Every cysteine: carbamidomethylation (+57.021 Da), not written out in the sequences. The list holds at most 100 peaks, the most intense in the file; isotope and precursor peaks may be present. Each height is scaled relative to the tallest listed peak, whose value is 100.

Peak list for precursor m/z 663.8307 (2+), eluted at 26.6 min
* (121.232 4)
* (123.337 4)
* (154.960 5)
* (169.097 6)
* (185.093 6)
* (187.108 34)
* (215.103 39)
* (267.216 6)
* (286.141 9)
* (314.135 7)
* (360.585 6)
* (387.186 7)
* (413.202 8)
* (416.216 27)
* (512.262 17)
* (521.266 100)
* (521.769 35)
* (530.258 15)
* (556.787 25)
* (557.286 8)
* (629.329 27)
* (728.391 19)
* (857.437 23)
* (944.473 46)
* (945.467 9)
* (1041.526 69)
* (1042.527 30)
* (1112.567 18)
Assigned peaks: AP internal (169.097), PS internal (185.093), a2 (187.108), b2 (215.103), b3 (286.141), PSE internal (314.135), PSEV internal (413.202), y4 (416.216), y10-H2O++ (512.262), y10++ (521.266), y10++ isotope (521.769), y5 (530.258), y11++ (556.787), y11++ isotope (557.286), y6 (629.329), y7 (728.391), y8 (857.437), y9 (944.473), y10 (1041.526), y10 isotope (1042.527), y11 (1112.567)
Suggested sequence: DVAPSEVVNPGDK
Estimated confidence: 99%
PTMs: none | Precursor error: +0.4 ppm | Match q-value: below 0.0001 | Protein match: 30S ribosomal protein S1 (rpsA, A0A0D8FSJ1) | Location: 80-92 | Taxon: Ferrimicrobium acidiphilum | Observed mass: 1325.647 Da | Stretches of unproven order: D1-V2, P10-K13

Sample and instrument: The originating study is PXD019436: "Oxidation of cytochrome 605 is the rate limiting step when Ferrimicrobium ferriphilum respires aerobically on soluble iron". The origin of the sample is Ferrimicrobium acidiphilum DSM 19497. The sample: strain: DSM 19497; material: cells. Digestion protease: trypsin. MS instrument: Orbitrap Fusion | fragmentation: HCD.